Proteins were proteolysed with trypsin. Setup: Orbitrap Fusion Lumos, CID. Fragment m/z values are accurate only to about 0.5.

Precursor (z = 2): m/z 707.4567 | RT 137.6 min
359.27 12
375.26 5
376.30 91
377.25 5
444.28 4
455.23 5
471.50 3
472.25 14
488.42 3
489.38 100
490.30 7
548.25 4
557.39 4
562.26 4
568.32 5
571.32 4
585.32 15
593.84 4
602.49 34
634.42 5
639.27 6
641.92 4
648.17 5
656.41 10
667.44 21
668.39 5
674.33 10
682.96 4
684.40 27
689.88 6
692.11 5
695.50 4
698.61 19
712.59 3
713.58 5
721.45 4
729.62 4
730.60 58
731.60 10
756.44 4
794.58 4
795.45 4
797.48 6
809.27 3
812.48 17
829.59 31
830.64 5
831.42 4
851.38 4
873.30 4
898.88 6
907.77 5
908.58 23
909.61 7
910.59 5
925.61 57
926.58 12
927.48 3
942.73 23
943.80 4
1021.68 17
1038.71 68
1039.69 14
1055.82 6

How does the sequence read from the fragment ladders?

The precursor is at m/z 707.4567, its charge is 2+, and its neutral mass is 1412.899 Da.

In the y series, reading runs from the C-terminus and begins at water plus a proton (19.018):
y1 376.30: +357.28 = K(+229.16)
y2 489.38: +113.08 = L/I
y3 602.49: +113.11 = L/I
y4 730.60: +128.11 = Q
y5 829.59: +98.99 = V
y6 942.73: +113.14 = L/I
y7 1055.82: +113.09 = L/I
Subtract the last y ion from the whole peptide (MH+): 358.09 = a stretch that the mass alone does not identify

From a start of one proton (1.007), the b ions read from the N-terminal end:
b? 472.25: +471.24 = a gap that could be K(+229.16) + N
b? 585.32: +113.07 = L/I
b? 684.40: +99.08 = V
b? 812.48: +128.08 = Q
b? 925.61: +113.13 = L/I
b? 1038.71: +113.10 = L/I
Step from the final b ion to the whole peptide (MH+ - H2O): 357.19 = K(+229.16)

Together the steps give [358.09]LLVQLLK[TMT6plex], with each open stretch written as its mass. Each L may be isoleucine.

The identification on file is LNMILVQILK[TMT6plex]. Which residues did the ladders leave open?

358.09: LNM, 358.167 by calculation
The whole peptide comes to 1412.899 Da, against 1412.899 measured.

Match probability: 0.99
Assignments:
* 489.38 = y2
* 376.30 = y1
* 1038.71 = b9
* 730.60 = y4
* 925.61 = b8
* 602.49 = y3
* 829.59 = y5
* 684.40 = b6
* 942.73 = y6
* 908.58 = b8-NH3
* 667.44 = b6-NH3
* 698.61 = prec-H2O++
* 1021.68 = b9-NH3
* 812.48 = b7
* 585.32 = b5
* 472.25 = b4
* 1039.69 = b9 13C
* 359.27 = b3 or y1-NH3
* 926.58 = b8 13C
* 731.60 = y4 13C
* 656.41 = a6
* 490.30 = y2 13C
* 909.61 = b8-NH3 13C
* 1055.82 = y7
* 568.32 = b5-NH3
* 668.39 = b6-NH3 13C
* 830.64 = y5 13C
* 713.58 = y4-NH3
* 377.25 = y1 13C
* 455.23 = b4-NH3
* 795.45 = b7-NH3
* 943.80 = y6 13C
* 444.28 = a4
* 557.39 = a5
* 712.59 = y4-H2O